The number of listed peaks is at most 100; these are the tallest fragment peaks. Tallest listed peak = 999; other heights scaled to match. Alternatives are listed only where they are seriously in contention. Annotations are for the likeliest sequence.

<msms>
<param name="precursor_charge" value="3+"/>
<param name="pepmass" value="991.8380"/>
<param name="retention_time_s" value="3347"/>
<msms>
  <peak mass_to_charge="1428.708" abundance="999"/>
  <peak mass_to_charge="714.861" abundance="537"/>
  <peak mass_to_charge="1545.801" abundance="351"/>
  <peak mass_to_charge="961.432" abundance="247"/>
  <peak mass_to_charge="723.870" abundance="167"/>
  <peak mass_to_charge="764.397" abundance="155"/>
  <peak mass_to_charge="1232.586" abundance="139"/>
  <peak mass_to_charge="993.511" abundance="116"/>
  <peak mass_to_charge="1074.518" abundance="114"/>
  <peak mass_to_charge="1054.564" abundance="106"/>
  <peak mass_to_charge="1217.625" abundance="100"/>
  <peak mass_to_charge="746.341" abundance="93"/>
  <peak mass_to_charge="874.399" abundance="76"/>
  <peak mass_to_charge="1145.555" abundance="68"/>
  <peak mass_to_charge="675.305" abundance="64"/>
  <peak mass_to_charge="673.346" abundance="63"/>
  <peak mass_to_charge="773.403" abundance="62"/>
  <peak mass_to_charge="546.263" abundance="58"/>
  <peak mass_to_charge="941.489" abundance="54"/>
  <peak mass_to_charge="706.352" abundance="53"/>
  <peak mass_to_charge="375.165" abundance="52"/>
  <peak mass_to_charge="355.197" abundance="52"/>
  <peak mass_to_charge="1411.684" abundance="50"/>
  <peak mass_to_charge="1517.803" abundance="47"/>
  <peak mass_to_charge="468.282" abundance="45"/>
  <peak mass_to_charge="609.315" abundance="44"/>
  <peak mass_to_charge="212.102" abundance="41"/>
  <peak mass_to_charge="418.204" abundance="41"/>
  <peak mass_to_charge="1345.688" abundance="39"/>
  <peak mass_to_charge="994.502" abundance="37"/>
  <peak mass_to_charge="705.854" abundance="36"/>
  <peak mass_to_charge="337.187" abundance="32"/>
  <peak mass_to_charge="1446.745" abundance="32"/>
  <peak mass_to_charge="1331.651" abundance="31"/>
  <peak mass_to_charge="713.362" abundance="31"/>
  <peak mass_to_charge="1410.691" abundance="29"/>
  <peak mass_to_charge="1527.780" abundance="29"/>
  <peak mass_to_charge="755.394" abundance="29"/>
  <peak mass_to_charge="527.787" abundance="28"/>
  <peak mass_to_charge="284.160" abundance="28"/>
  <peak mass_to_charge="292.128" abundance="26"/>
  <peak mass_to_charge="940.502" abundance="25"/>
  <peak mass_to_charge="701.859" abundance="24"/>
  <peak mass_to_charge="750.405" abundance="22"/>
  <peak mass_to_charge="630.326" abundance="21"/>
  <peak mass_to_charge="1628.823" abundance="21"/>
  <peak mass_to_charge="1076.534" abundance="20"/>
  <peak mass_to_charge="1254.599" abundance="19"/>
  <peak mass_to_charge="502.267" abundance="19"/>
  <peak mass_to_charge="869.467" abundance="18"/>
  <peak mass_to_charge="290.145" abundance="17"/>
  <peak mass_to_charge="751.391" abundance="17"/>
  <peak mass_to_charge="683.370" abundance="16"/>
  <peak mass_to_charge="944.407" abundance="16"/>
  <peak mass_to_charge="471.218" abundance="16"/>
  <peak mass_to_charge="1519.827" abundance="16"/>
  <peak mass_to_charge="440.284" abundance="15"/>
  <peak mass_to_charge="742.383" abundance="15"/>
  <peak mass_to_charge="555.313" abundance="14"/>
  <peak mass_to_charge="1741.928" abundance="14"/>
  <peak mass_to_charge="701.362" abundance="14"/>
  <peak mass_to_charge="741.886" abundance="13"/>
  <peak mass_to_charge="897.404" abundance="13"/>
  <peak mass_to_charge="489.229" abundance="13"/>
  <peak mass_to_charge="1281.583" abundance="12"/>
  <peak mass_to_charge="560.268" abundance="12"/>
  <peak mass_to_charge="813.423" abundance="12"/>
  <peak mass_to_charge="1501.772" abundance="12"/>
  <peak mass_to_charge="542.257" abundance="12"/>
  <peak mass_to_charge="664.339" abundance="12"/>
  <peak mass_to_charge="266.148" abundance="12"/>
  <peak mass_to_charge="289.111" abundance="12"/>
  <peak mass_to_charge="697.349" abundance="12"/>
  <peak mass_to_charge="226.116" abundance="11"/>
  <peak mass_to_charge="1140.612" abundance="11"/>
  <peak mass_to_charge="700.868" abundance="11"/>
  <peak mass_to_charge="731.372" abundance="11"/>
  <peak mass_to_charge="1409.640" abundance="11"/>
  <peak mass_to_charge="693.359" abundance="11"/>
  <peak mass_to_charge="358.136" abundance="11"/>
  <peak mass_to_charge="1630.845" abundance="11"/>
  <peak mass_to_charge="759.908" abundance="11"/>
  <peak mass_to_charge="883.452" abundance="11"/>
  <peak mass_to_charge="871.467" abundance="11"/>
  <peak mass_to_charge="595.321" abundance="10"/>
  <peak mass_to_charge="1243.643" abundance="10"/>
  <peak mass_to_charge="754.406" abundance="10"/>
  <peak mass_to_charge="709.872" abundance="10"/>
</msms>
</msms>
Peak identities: 290.145 [y2], 418.204 [y3], 546.263 [y4], 675.305 [y5], 746.341 [y6], 874.399 [y7], 961.432 [y8], 1074.518 [y9], 1145.555 [y10], 1232.586 [y11], 1331.651 [y12], 1428.708 [y13], 714.861 [y13++], 1527.780 [y14], 764.397 [y14++], 1628.823 [y15], 289.111 [b4], 489.229 [b6], 560.268 [b7], 813.423 [b9], 941.489 [b10], 1054.564 [b11], 527.787 [b11++], 1217.625 [b12], 609.315 [b12++], 1345.688 [b13], 673.346 [b13++], 1446.745 [b14], 723.870 [b14++], 1545.801 [b15], 773.403 [b15++], 1741.928 [b17], 871.467 [b17++], 944.407 [y8-NH3], 1410.691 [y13-H2O], 1411.684 [y13-NH3], 705.854 [y13-H2O++], 706.352 [y13-NH3++], 755.394 [y14-H2O++], 358.136 [b5-H2O], 471.218 [b6-H2O], 542.257 [b7-H2O], 664.339 [b13-H2O++], 1517.803 [a15], 226.116 [internal PQ], 266.148 [internal PVS-H2O], 284.160 [internal PVS], 292.128 [internal YQ], 355.197 [internal PVSA], 468.282 [internal PVSAI], 502.267 [internal PQLY], 555.313 [internal PVSAIS], 630.326 [internal PQLYQ], 731.372 [internal PQLYQT]
Ranking:
#1 SGGSSLARPQLYQTVPVSAISQAEQQDR, probability 99%
Chemical formula: C125H205N39O45 | Theoretical neutral mass: 2972.4952 Da | Mass error: -1.0 ppm | Share of listed intensity explained: 86% | Backbone bonds with an ion: 21 of 27 | Organism: Synechocystis sp. | Neutral mass: 2972.492 Da | Stretches of unproven order: S1-S4, S5-L6, R8-P9, D27-R28

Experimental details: The material is from Synechocystis sp. PCC 6803 substr. GT-S. Sample conditions: treatment: BS3 chemical cross-linking. The enzyme used for digestion was trypsin. Data acquired on Q Exactive HF.